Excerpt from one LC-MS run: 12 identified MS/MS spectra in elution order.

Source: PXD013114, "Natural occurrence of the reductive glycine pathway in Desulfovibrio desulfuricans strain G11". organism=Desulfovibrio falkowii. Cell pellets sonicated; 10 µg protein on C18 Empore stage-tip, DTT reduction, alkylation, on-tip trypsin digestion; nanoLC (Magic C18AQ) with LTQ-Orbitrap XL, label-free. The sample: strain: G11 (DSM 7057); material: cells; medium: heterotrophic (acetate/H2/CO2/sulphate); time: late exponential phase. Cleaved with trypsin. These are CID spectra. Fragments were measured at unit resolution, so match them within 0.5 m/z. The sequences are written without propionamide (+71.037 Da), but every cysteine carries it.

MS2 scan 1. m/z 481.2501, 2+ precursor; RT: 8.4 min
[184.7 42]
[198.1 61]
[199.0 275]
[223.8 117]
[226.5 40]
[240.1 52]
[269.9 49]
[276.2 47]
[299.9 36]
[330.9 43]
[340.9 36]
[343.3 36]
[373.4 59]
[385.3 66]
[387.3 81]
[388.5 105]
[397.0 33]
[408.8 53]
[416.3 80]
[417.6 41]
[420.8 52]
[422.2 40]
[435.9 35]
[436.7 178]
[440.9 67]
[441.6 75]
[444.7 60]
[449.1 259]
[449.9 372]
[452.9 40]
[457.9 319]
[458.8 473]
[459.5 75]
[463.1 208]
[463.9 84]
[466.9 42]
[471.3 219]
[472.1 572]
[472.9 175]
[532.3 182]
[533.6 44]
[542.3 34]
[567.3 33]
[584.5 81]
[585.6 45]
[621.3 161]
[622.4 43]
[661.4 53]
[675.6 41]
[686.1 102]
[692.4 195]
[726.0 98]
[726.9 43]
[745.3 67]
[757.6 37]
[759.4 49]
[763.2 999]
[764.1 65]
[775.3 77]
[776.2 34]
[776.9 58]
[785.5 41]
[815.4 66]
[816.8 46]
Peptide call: VVAATDETR (0.90)
Bond coverage: 4 of 8 | Protein match: Small ribosomal subunit protein bS16 (rpsP, A0ABQ0E5C9) | Residues whose order the peaks leave open: T5-E7, T8-R9
Fragment assignments: [(199.0, "b2"), (276.2, "y2"), (472.1, "precursor-H2O++"), (621.3, "y5"), (622.4, "y5 13C"), (686.1, "b7"), (692.4, "y6"), (745.3, "y7-H2O"), (763.2, "y7"), (764.1, "y7 13C")]

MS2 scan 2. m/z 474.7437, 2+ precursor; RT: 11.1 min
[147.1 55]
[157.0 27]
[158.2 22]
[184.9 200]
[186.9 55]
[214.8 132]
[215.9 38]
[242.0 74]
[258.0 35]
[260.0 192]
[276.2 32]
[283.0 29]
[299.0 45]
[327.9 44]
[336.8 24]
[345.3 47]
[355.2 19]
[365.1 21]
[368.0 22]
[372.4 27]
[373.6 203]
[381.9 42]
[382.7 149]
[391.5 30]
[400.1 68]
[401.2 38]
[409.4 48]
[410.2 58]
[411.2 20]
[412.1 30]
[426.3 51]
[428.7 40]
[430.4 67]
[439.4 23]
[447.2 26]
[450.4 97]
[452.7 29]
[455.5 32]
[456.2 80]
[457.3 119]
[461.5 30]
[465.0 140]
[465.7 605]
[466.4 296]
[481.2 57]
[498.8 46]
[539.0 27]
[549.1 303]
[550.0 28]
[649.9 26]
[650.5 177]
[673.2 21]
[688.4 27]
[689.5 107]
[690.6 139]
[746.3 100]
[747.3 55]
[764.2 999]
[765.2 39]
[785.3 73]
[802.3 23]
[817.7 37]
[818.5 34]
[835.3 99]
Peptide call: LANTVCEK (0.99)
Bond coverage: 6 of 7 | Protein match: Hydrogenase iron-sulfur subunit (Defa_00590, A0ABQ0E4F5) | Residues whose order the peaks leave open: V5-C6
Fragment assignments: [(147.1, "y1"), (157.0, "a2"), (184.9, "b2"), (276.2, "y2"), (299.0, "b3"), (373.6, "y6-H2O++"), (382.7, "y6++"), (400.1, "b4"), (465.7, "precursor-H2O++"), (466.4, "precursor-NH3++"), (481.2, "b5-H2O"), (549.1, "y4"), (550.0, "y4 13C"), (673.2, "b6"), (746.3, "y6-H2O"), (764.2, "y6"), (765.2, "y6 13C"), (785.3, "b7-NH3"), (802.3, "b7"), (835.3, "y7")]

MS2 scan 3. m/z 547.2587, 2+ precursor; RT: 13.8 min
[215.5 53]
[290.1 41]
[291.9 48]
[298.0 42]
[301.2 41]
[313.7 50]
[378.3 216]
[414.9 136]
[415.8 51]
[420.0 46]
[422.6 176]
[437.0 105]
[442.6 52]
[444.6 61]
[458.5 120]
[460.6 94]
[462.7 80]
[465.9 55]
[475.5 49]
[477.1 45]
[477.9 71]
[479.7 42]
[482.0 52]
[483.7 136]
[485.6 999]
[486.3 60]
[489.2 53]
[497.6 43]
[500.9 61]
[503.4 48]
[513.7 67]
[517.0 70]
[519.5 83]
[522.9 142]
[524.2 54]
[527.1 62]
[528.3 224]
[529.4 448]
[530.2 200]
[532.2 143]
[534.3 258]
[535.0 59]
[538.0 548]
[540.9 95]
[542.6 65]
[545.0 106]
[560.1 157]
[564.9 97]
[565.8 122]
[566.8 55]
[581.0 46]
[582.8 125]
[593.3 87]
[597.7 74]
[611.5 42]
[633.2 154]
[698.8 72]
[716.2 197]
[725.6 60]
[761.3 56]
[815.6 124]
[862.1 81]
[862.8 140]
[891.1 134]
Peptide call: GCTQVGVCGK (0.99)
Bond coverage: 5 of 9 | Protein match: Hydroxylamine reductase (hcp, A0ABQ0E562) | Residues whose order the peaks leave open: G1-T3, C8-K10
Fragment assignments: [(378.3, "y3"), (477.1, "y4"), (534.3, "y5"), (538.0, "precursor-H2O++"), (560.1, "b5"), (633.2, "y6"), (716.2, "b7"), (761.3, "y7")]

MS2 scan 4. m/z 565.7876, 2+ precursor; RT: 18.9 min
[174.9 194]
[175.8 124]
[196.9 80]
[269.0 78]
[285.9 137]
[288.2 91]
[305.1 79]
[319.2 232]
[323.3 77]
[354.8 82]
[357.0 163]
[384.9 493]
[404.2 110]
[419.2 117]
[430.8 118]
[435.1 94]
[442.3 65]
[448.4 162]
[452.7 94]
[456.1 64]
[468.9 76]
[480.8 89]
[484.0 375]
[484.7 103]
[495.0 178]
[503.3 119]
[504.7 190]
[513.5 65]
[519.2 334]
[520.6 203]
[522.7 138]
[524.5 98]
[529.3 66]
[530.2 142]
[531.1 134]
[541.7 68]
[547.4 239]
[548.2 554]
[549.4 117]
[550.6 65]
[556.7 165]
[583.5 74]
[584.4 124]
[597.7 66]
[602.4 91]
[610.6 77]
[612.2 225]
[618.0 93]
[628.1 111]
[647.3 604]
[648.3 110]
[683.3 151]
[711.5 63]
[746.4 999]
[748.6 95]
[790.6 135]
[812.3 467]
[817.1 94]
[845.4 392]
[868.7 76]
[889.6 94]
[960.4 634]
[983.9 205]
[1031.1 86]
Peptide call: VADVVQAEGDK (0.99)
Bond coverage: 7 of 10 | Protein match: FAD-dependent oxidoreductase (Defa_00580, A0ABQ0E4D7) | Residues whose order the peaks leave open: V1-A2, G9-K11
Fragment assignments: [(269.0, "b3-NH3"), (285.9, "b3"), (319.2, "y3"), (384.9, "b4"), (456.1, "a5"), (480.8, "y9++"), (484.0, "b5"), (519.2, "y5"), (556.7, "precursor-H2O++"), (612.2, "b6"), (647.3, "y6"), (648.3, "y6 13C"), (683.3, "b7"), (746.4, "y7"), (812.3, "b8"), (845.4, "y8"), (960.4, "y9")]

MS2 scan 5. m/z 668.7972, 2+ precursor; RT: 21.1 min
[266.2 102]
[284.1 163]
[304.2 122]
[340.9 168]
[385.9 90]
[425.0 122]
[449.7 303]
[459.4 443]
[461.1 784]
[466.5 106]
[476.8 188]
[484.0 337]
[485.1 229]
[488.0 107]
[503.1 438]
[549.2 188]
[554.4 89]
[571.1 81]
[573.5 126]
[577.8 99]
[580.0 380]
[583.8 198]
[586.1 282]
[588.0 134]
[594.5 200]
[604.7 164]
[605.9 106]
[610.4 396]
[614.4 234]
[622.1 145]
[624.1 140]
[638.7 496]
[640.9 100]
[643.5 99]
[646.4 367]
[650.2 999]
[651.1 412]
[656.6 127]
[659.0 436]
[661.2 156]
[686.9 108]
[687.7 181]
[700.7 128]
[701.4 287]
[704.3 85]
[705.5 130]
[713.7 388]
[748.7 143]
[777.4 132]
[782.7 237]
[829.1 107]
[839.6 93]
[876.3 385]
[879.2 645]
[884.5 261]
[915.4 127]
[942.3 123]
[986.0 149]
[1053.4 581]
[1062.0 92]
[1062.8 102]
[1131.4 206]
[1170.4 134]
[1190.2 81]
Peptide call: GPECMSTVGEQK (0.99)
Bond coverage: 5 of 11 | Protein match: MBL fold metallo-hydrolase (Defa_06710, A0ABQ0E661) | Residues whose order the peaks leave open: G1-E3, M5-S6, T7-V8, G9-Q11
Fragment assignments: [(284.1, "b3"), (461.1, "y4"), (571.1, "b5-H2O"), (661.2, "y6"), (876.3, "b8"), (879.2, "y8"), (915.4, "b9-H2O"), (1053.4, "y9"), (1190.2, "b11")]

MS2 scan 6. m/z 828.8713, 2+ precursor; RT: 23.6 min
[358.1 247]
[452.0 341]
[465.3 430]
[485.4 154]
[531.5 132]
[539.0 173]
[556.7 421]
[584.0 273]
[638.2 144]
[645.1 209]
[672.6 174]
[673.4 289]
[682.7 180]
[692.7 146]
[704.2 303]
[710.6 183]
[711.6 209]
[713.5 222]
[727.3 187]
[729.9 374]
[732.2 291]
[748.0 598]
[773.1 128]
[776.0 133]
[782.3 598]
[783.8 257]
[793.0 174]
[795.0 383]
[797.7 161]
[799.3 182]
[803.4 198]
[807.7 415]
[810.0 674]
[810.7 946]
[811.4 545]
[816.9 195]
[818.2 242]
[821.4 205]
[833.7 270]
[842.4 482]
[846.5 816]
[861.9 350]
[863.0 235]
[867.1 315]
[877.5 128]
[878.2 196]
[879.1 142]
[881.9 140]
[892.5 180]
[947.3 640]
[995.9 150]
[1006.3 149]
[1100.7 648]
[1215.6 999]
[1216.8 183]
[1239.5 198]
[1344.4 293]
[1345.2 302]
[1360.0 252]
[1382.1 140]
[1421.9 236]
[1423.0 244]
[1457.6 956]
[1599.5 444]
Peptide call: AQIEDSTSDYDREK (0.90)
Bond coverage: 5 of 13 | Protein match: Chaperonin GroEL (groL, A0ABQ0E6C8) | Residues whose order the peaks leave open: A1-Q2, S6-D9, Y10-K14
Fragment assignments: [(539.0, "b5-H2O"), (727.3, "b7-H2O"), (947.3, "b9"), (1100.7, "y9"), (1215.6, "y10"), (1344.4, "y11"), (1457.6, "y12")]

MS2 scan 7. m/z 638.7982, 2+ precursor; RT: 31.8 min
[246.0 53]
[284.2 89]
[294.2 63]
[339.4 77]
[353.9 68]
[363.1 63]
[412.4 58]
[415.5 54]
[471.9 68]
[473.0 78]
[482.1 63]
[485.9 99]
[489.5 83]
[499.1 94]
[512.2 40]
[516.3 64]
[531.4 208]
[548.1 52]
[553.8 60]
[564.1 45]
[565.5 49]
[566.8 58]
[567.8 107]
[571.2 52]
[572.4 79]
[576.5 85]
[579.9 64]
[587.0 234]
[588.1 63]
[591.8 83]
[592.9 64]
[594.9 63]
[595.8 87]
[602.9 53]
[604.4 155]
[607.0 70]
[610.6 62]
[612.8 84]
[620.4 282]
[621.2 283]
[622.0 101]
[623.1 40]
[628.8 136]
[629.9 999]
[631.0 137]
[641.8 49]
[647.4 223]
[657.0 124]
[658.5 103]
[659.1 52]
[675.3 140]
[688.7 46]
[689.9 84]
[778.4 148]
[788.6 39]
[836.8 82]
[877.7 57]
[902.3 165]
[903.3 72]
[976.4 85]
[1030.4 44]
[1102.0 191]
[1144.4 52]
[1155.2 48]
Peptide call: QGDVVMSGVNDR (0.90)
Bond coverage: 3 of 11 | Protein match: Large ribosomal subunit protein uL2 (rplB, A0ABQ0E9P5) | Residues whose order the peaks leave open: Q1-D3, S7-R12
Fragment assignments: [(284.2, "b3-NH3"), (482.1, "b5-NH3"), (499.1, "b5"), (629.9, "precursor-H2O++"), (647.4, "y6"), (778.4, "y7"), (976.4, "y9")]

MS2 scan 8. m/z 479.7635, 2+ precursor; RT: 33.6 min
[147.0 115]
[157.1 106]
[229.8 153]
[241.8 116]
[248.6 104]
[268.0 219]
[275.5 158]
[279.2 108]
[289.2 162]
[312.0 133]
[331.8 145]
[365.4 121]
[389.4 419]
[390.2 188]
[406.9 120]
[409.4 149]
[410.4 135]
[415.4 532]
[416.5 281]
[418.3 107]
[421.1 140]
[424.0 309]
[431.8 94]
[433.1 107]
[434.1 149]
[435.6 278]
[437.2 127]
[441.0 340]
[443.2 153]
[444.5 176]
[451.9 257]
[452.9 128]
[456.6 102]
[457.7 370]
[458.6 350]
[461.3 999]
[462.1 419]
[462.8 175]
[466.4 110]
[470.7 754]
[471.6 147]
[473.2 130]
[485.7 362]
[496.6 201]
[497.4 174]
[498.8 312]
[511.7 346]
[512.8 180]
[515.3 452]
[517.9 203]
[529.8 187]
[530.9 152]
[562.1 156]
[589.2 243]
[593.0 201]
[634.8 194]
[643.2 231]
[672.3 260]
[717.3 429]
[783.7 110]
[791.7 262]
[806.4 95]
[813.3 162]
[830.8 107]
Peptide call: AGLQAEIEK (0.98)
Bond coverage: 4 of 8 | Protein match: inorganic diphosphatase (Defa_15280, A0ABQ0E8F7) | Residues whose order the peaks leave open: A1-L3, E6-E8
Fragment assignments: [(147.0, "y1"), (441.0, "b5"), (470.7, "precursor-H2O++"), (589.2, "y5"), (717.3, "y6")]

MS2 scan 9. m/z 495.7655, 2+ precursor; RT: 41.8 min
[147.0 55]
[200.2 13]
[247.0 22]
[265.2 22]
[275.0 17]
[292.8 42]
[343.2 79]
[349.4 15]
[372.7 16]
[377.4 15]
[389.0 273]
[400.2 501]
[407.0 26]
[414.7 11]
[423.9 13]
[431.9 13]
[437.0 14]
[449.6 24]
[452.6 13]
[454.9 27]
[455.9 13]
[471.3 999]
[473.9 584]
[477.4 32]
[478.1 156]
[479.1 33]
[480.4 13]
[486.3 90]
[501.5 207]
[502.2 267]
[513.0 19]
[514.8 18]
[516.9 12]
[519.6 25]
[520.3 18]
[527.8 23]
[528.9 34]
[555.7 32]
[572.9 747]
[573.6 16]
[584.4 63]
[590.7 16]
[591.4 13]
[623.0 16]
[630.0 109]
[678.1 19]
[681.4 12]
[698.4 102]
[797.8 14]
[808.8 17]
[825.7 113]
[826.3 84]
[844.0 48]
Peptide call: EYNIAGPVK (0.99)
Bond coverage: 6 of 8 | Protein match: Sulfate adenylyltransferase (sat, A0ABQ0EAQ0) | Residues whose order the peaks leave open: E1-Y2, P7-V8
Fragment assignments: [(147.0, "y1"), (265.2, "a2"), (343.2, "y3"), (389.0, "b3-H2O"), (400.2, "y4"), (407.0, "b3"), (471.3, "y5"), (486.3, "precursor-H2O++"), (502.2, "b4-H2O"), (584.4, "y6"), (698.4, "y7"), (826.3, "b8-H2O")]

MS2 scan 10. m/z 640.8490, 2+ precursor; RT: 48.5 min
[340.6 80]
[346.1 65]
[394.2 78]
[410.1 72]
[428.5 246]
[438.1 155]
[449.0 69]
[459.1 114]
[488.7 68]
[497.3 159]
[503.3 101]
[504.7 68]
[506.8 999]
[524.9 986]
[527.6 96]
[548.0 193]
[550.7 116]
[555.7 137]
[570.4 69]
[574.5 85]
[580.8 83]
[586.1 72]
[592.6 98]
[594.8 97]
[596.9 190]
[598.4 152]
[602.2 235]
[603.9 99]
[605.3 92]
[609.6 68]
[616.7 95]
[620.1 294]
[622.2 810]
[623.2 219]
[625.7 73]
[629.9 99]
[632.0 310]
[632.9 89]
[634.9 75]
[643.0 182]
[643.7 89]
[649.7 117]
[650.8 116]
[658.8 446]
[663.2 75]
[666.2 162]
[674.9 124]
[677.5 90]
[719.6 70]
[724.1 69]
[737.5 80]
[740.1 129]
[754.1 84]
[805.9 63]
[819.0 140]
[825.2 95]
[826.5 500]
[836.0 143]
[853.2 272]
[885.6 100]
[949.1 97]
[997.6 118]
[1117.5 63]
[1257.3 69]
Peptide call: VAIGNPDSVPVGR (0.90)
Bond coverage: 4 of 12 | Protein match: Molybdate ABC transporter substrate-binding protein (modA, A0ABQ0EBF8) | Residues whose order the peaks leave open: V1-I3, G4-N5, P6-S8, P10-R13
Fragment assignments: [(428.5, "y4"), (527.6, "y5"), (632.0, "precursor-H2O++"), (737.5, "b8-NH3"), (826.5, "y8"), (997.6, "y10")]

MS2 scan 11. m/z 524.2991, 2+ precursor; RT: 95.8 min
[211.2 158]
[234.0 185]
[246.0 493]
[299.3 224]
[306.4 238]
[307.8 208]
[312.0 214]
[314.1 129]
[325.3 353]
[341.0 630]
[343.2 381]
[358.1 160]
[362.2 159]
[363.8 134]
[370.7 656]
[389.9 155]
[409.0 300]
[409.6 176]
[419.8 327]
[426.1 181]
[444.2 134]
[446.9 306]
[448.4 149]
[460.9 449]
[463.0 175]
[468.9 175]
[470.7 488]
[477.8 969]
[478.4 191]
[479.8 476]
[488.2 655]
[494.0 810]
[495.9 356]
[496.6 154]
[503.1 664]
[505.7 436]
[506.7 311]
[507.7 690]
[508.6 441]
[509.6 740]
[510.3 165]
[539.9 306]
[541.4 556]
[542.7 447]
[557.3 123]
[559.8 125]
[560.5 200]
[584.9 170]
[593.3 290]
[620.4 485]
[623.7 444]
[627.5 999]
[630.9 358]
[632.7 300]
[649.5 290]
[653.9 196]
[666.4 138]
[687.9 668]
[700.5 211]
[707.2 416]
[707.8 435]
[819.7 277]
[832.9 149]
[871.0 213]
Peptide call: NLLFGGSLAR (0.90)
Bond coverage: 4 of 9 | Protein match: Glutamate dehydrogenase (gdhA, A0ABQ0E7J4) | Residues whose order the peaks leave open: N1-L3, G6-L8, A9-R10
Fragment assignments: [(246.0, "y2"), (341.0, "b3"), (488.2, "b4"), (503.1, "y5"), (707.2, "y7")]

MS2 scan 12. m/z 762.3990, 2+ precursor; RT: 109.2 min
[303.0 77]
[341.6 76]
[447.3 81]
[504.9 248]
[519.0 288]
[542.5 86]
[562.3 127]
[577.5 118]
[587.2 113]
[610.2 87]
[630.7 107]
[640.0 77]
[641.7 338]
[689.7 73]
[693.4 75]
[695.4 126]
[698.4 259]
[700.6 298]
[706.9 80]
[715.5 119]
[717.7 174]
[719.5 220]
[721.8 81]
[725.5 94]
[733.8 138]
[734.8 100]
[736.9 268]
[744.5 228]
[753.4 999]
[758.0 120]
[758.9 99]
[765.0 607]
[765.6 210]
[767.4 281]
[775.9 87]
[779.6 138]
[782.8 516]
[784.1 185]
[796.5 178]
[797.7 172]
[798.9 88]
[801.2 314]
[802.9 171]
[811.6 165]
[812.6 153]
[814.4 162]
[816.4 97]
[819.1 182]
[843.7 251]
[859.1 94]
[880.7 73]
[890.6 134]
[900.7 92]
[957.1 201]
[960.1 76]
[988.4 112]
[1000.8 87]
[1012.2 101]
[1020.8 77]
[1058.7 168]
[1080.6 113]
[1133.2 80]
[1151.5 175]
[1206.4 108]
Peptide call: QIMYNDFVIVGPK (0.90)
Bond coverage: 5 of 12 | Protein match: Substrate-binding domain-containing protein (Defa_04220, A0ABQ0E5D1) | Residues whose order the peaks leave open: N5-D6, F7-K13
Fragment assignments: [(519.0, "b4-NH3"), (641.7, "y11++"), (698.4, "y12++"), (753.4, "precursor-H2O++"), (765.0, "b6"), (988.4, "y9"), (1151.5, "y10"), (1206.4, "b10-NH3")]